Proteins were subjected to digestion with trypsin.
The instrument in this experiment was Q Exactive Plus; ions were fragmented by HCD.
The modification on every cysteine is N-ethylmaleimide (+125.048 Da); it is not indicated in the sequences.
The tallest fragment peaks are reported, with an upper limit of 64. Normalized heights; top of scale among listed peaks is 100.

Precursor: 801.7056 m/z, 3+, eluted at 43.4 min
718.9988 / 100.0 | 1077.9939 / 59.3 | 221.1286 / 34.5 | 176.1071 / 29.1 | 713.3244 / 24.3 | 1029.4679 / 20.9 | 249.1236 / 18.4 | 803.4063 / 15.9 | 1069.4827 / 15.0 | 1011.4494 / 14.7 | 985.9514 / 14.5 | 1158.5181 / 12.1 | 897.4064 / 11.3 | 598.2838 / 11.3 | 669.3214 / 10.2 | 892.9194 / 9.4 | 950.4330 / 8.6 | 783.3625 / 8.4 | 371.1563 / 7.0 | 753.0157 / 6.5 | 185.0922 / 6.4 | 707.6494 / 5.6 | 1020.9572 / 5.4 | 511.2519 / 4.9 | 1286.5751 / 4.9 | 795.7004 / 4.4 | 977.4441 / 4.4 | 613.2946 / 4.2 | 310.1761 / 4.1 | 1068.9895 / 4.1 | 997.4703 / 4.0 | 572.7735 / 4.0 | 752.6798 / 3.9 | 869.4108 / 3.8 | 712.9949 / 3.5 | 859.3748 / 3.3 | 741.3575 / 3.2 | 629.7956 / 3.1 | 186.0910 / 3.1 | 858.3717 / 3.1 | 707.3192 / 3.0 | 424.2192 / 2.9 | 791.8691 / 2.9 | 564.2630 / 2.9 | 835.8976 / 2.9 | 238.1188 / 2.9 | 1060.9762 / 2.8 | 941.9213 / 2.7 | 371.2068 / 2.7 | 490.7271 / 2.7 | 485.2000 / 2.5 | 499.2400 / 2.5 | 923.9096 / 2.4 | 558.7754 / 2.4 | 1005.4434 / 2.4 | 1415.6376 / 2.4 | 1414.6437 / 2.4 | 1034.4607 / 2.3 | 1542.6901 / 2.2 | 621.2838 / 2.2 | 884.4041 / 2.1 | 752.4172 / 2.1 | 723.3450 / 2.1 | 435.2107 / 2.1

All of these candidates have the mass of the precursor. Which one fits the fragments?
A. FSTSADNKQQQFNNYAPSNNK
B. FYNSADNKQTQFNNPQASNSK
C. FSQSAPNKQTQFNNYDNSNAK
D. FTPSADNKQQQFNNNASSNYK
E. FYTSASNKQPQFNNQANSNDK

FTPSADNKQQQFNNNASSNYK, listed as D. The matched b and y ions number 1 for A, 0 for B, 4 for C, 19 for D and 0 for E.

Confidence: confident, 99%
Ions assigned:
185.0922  int(PS)
221.1286  a2
249.1236  b2
310.1761  y2
371.1563  int(PSAD)
371.2068  int(NKQ)
424.2192  y3
485.2000  int(PSADN)
511.2519  y4
598.2838  y5
613.2946  int(PSADNK)
669.3214  y6
718.9988  y19+++
752.6798  y20+++
753.0157  y20+++ isotope
783.3625  y7
795.7004  prec-H2O+++
835.8976  y14++
859.3748  b15-NH3++
884.4041  y15-NH3++
892.9194  y15++
897.4064  y8
941.9213  y16-NH3++
950.4330  y16++
977.4441  y17-NH3++
985.9514  y17++
1011.4494  y9
1020.9572  y18-NH3++
1029.4679  y18++
1068.9895  y19-H2O++
1069.4827  y19-NH3++
1077.9939  y19++
1158.5181  y10
1286.5751  y11
1414.6437  y12
1415.6376  y12 isotope
1542.6901  y13